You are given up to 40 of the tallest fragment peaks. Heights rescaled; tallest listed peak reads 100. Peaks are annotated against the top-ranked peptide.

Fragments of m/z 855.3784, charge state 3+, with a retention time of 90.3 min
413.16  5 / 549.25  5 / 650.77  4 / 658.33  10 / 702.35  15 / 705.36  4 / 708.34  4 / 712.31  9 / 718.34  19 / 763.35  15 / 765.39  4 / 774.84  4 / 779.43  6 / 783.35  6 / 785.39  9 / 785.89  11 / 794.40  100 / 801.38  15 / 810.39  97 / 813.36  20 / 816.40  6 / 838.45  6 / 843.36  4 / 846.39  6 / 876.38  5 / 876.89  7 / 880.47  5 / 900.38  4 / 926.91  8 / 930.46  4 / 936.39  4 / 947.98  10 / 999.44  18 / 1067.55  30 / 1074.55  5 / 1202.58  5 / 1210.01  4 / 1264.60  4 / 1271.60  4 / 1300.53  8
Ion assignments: y_5 (549.25) | y_6 (712.31) | y_7 (813.36) | y_8 (999.44) | y_11 (1300.53) | y_11++ (650.77) | y_16++ (900.38) | b_6 (765.39) | b_11 (1264.60) | b_14++ (783.35) | b_15++ (876.38) | b_16++ (926.91) | b_14-NH3++ (774.84) | b_15++ isotope (876.89)
Sequences that fit: {"[+27.9949]-VFKQYANDNGVDGEWTYDDATK": "unlikely, 15%", "VFK[+27.9949]QYANDNGVDGEWTYDDATK": "unlikely, 15%", "another sequence or form": "likely, 70%"}
These differ only in where the modification sits.
Neutral mass: 2563.113 Da

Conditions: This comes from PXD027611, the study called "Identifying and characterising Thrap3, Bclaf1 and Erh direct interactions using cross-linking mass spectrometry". organism=Mus musculus. Recorded for this sample: strain: mouse embryonic stem cells; material: nuclear extract; treatment: DSSO cross-linking; extract: anti-ARID1A immunoprecipitation, high-pH reversed-phase fractionated. Proteins were cut into peptides with trypsin. Fragmentation: CID; instrument: Orbitrap Fusion Lumos.